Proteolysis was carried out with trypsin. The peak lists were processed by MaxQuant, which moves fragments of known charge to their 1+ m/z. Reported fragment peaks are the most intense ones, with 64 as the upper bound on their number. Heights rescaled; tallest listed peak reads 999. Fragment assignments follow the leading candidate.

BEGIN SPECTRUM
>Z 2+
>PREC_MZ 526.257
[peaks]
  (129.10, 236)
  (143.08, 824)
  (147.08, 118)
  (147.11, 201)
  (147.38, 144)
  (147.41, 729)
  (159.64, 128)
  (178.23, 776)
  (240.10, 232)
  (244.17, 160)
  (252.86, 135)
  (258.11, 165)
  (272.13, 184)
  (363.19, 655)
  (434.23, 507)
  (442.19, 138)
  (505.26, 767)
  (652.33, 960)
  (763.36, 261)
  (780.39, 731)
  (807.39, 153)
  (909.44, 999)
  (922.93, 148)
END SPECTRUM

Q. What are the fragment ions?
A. 147.11 -> y1 | 363.19 -> y3 | 434.23 -> y4 | 505.26 -> y5 | 652.33 -> y6 | 780.39 -> y7 | 909.44 -> y8 | 143.08 -> b2 | 272.13 -> b3 | 129.10 -> y1-H2O | 763.36 -> y7-NH3 | 240.10 -> int. EQ-H2O | 258.11 -> int. EQ

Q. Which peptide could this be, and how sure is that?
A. AAEQFAATDK
Confidence in the match: 0.99